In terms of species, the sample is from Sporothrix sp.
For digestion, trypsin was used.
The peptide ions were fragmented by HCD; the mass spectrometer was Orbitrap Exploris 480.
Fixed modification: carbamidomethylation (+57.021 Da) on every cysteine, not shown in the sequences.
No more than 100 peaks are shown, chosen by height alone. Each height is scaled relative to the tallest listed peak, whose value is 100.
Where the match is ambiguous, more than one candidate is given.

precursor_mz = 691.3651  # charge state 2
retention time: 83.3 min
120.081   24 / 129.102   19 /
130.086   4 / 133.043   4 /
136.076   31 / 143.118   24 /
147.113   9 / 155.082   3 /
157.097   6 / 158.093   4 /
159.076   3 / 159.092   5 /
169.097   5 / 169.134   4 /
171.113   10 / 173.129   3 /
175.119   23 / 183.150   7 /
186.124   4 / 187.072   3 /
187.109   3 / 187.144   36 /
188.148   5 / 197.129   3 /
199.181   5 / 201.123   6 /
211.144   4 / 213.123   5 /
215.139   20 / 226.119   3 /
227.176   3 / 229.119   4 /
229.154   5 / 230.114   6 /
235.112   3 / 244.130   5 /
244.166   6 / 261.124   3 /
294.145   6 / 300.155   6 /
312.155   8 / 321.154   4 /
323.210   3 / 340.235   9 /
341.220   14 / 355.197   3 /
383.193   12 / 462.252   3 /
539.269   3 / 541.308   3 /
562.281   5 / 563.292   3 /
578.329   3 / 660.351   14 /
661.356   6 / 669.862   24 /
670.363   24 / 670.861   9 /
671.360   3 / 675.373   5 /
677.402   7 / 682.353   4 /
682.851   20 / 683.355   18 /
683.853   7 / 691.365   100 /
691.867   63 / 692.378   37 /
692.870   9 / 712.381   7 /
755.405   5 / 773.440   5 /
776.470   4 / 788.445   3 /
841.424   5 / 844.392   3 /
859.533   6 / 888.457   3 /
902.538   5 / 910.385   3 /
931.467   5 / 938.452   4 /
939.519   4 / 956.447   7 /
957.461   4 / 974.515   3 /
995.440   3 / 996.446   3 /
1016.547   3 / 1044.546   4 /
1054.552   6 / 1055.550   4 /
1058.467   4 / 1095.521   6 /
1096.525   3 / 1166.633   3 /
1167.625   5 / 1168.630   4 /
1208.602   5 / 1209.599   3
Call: (carb)-IIRDEGFGLYR (likely, 80%); something else (unlikely, 20%)
Measured neutral mass: 1380.716 Da
Peaks accounted for:
imm(F): 120.081
a(1): 129.102
imm(Y): 136.076
b(1): 157.097
y(1)-NH3: 158.093
y(1): 175.119
y(2)-NH3: 321.154
b(4): 541.308
b(5): 670.363
b(5) isotope: 671.360
precursor-H2O++: 682.353
precursor-NH3++: 682.851
precursor-NH3++ isotope: 683.355
precursor-NH3++ 2nd isotope: 683.853
precursor++: 691.365
precursor++ isotope: 691.867
y(6): 712.381
y(7): 841.424
b(8): 931.467
y(8)-H2O: 938.452
y(8): 956.447
b(9): 1044.546
y(9)-NH3: 1095.521
y(9)-NH3 isotope: 1096.525
y(10)-NH3: 1208.602
y(10)-NH3 isotope: 1209.599